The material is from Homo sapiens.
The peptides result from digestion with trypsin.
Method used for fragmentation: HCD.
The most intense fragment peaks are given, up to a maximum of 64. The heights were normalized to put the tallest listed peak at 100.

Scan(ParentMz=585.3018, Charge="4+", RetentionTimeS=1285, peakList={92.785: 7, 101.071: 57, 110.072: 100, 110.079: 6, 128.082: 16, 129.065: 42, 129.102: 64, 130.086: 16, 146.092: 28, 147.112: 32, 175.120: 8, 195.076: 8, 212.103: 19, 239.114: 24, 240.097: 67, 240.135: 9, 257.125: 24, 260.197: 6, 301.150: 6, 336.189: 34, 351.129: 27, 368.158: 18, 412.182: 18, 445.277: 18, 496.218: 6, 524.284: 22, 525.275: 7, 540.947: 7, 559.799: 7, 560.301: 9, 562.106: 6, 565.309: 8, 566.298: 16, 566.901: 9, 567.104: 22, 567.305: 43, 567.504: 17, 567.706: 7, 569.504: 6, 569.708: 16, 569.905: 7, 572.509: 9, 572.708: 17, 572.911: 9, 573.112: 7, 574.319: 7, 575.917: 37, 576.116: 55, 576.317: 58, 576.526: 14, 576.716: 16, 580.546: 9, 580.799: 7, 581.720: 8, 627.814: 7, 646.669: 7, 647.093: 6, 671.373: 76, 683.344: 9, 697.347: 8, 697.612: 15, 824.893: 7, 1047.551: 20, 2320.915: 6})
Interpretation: QQQQQQQGHKAPAAHPEGQLK with an M+1 precursor (90%)
PTMs: none; Calculated monoisotopic mass: 2336.1734 Da
Peak labels:
mz,ion
101.071,a1
110.072,Imm-H
129.102,y1-H2O
130.086,y1-NH3
147.112,y1
239.114,b2-H2O
240.097,b2-NH3
240.135,int APA
257.125,b2
260.197,y2
336.189,y6 2+
368.158,b3-NH3
412.182,int PEGQ
445.277,y4
496.218,b4-NH3
524.284,y10 2+
559.799,y11 2+
560.301,y11 2+ isotope
566.298,y16 3+
574.319,y5
580.546,precursor-H2O 4+
580.799,precursor-NH3 4+
671.373,y6
1047.551,y10